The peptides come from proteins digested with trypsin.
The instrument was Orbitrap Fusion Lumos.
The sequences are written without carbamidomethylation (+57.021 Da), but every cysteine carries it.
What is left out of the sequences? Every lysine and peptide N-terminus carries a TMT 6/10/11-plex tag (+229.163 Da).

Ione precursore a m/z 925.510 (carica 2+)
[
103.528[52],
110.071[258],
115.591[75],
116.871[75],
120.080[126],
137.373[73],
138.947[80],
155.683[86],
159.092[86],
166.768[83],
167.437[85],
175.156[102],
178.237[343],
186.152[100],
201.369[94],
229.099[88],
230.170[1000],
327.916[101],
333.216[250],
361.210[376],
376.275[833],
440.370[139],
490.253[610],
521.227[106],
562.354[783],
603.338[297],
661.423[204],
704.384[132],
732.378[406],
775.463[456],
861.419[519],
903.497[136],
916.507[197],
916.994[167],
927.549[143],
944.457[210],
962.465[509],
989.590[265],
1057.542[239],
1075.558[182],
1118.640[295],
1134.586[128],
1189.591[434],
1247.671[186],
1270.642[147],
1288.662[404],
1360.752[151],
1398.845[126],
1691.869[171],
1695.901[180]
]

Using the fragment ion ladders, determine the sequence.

At charge 2+, a precursor m/z of 925.510 gives a neutral mass of 1849.005 Da.

y series, read from the C-terminus, starting from water plus a proton (19.018):
y1 376.275: +357.257 = K(+229.16)
y2 562.354: +186.079 = W
y3 661.423: +99.069 = V
y4 775.463: +114.040 = N
y6 989.590: +214.127 = a gap that fits L/I + T (order open)
y7 1118.640: +129.050 = E
y8 1247.671: +129.031 = E
y9 1360.752: +113.081 = L/I
The last y ion falls 489.26 short of MH+, which corresponds to a gap that fits E + M, or P + Y, after taking off the terminal +229.16 (order open)

From the N-terminus, the b series, with one proton (1.007) as its origin:
b1 361.210: +360.203 = M with the terminal +229.16
b2 490.253: +129.043 = E
b3 603.338: +113.085 = L/I
b4 732.378: +129.040 = E
b5 861.419: +129.041 = E
b6 962.465: +101.046 = T
b7 1075.558: +113.093 = L/I
b8 1189.591: +114.033 = N
b9 1288.662: +99.071 = V
Mass difference, last b ion to MH+ minus H2O: 543.34 = a gap that fits K(+229.16) + W (order open)

MELEETINVWK, calculated mass 1849.006 Da, is the peptide that was matched. The mass differences alone cannot distinguish L from I.

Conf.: 0.99
Peak annotations: 376.28: y1; 562.35: y2; 661.42: y3; 775.46: y4; 989.59: y6; 1118.64: y7; 1247.67: y8; 1360.75: y9; 361.21: b1; 490.25: b2; 603.34: b3; 732.38: b4; 861.42: b5; 962.47: b6; 1075.56: b7; 1189.59: b8; 1288.66: b9; 944.46: b6-H2O; 1057.54: b7-H2O; 1270.64: b9-H2O; 333.22: a1; 704.38: a4; 916.51: p-H2O^2; 916.99: p-NH3^2; 159.09: imm W; 230.17: intact tag